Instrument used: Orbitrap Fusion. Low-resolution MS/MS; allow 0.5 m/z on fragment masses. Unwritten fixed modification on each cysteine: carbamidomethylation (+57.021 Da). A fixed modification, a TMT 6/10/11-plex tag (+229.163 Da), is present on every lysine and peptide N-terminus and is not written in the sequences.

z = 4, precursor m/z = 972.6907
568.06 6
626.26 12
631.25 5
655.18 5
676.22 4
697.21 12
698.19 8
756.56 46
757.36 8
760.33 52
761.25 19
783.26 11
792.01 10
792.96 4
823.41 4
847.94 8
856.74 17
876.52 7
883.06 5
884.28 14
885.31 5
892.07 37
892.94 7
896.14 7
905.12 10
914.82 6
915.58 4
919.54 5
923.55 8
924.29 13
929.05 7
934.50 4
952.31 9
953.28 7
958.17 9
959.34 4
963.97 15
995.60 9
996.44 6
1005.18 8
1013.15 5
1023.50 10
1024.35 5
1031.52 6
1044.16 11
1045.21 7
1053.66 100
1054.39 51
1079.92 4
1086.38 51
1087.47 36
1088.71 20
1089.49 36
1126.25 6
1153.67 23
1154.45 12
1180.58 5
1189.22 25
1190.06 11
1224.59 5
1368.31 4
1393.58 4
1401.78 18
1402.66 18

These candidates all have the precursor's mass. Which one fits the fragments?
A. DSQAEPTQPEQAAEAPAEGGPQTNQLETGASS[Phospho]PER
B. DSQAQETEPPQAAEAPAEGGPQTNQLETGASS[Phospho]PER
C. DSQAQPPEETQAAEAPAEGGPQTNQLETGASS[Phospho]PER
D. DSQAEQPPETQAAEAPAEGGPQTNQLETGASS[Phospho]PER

Best fit: A
Counting the matched b and y ions gives 21 for A, 17 for B, 19 for C and 18 for D.

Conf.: probable
Other possibilities: DSQAEPTQPEQAAEAPAEGGPQTNQLETGAS[Phospho]SPER | outside chance
Peak labels under the best match:
y20++	1053.66
b5	760.33
b8	1086.38
b12++	756.56
b15++	892.07
b8 13C	1087.47
y23++	1189.22
y22++	1153.67
b5 13C	761.25
y27++	1401.78
y8	884.28
y7	783.26
b13++	792.01
y17++	905.12
y19++	1005.18
y15++	847.94
y16++	876.52
y4	568.06
b18-H2O++	1031.52
y5	655.18
y8 13C	885.31
y24++	1224.59
b4	631.25